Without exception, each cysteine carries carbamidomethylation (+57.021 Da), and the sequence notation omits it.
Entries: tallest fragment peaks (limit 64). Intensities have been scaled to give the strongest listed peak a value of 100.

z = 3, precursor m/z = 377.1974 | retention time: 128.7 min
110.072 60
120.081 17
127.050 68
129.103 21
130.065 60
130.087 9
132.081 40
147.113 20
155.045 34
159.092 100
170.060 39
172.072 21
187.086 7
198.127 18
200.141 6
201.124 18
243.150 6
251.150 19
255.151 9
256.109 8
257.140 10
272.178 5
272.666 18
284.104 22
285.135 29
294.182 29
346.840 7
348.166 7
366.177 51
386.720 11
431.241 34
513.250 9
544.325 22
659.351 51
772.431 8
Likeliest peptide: GNWLDLHFK
Match probability: 99%
Could also be: n/a
Formula: C54H76N14O13 | Neutral mass: 1128.570 Da
Marked peaks: 110.072 (imm(H)), 120.081 (imm(F)), 129.103 (y1-H2O), 130.087 (y1-NH3), 147.113 (y1), 155.045 (b2-NH3), 159.092 (imm(W)), 172.072 (b2), 251.150 (int. LH), 257.140 (int. HF-CO), 272.666 (y4++), 285.135 (int. HF), 294.182 (y2), 366.177 (int. DLH), 386.720 (y6++), 431.241 (y3), 544.325 (y4), 659.351 (y5), 772.431 (y6)

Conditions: Cleaved with trypsin. Which instrument? Q Exactive.